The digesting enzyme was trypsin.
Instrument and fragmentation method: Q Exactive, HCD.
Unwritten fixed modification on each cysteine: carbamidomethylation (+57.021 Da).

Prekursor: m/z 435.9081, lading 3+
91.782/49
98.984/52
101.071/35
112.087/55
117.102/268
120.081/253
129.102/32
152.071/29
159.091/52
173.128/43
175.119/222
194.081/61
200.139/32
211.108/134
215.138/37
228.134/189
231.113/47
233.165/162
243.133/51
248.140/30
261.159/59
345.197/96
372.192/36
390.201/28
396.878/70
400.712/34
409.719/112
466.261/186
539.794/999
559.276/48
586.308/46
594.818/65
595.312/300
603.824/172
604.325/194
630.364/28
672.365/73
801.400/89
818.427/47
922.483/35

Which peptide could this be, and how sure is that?
VQFLELNMRR
Confidence in the match: 0.99
Other candidates: none

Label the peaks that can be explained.
y1 at 175.119, y5++ at 345.197, y6 at 818.427, y6++ at 409.719, y7++ at 466.261, y8++ at 539.794, y9++ at 603.824, b2 at 228.134, y4-NH3 at 559.276, y5-NH3 at 672.365, y6-NH3 at 801.400, y6-H2O++ at 400.712, y9-H2O++ at 594.818, y9-NH3++ at 595.312, b2-NH3 at 211.108, a2 at 200.139, int(LE-CO) at 215.138, int(FL-CO) at 233.165, int(LE) at 243.133, int(FL) at 261.159, int(FLE-H2O) at 372.192, int(FLE) at 390.201, immonium Q at 101.071, immonium R-NH3 at 112.087, immonium F at 120.081, y9++ isotope at 604.325

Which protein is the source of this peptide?
Guanine nucleotide-binding protein G(t) subunit alpha-1 (Gnat1, P20612), residues 301 to 310.